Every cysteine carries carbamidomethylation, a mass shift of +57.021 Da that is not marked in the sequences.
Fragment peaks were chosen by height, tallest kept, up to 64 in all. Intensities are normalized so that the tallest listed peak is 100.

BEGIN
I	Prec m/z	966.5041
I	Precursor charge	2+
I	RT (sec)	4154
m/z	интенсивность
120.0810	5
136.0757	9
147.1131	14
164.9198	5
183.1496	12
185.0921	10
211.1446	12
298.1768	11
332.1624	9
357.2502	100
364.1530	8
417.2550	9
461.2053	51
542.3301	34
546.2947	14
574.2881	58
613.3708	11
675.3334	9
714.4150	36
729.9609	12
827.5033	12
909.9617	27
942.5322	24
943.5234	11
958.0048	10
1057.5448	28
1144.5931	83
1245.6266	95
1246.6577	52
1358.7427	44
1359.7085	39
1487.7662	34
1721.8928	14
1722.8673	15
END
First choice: LPSFELTSDDITAGQPLK
Probability: 99%
Modified residues: none
Chemical formula: C86H138N20O30
Calculated mass: 1930.9888 Da
Error: +2.5 ppm
Explained intensity: 83%
Bond coverage: 15 of 17
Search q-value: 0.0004
Measured neutral mass: 1930.994 Da
Stretches of unproven order: G14-Q15, P16-L17
Assignments: y3 = 357.2502; y12 = 1245.6266; y11 = 1144.5931; b5 = 574.2881; internal-PSFE = 461.2053; y13 = 1358.7427; y7 = 714.4150; y5 = 542.3301; y14 = 1487.7662; y10 = 1057.5448; y17 2+ = 909.9617; y9 = 942.5322; y16 = 1721.8928; y1 = 147.1131; a5 = 546.2947; a2 = 183.1496; b2 = 211.1446; y8 = 827.5033; b3 = 298.1768; y6 = 613.3708; p-NH3 2+ = 958.0048; internal-PS = 185.0921; internal-PSF = 332.1624; internal-PSFELT = 675.3334; internal-SFE = 364.1530; imm. F = 120.0810

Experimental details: Proteolysis was carried out with trypsin. Precursors were fragmented using HCD; instrument: Q Exactive.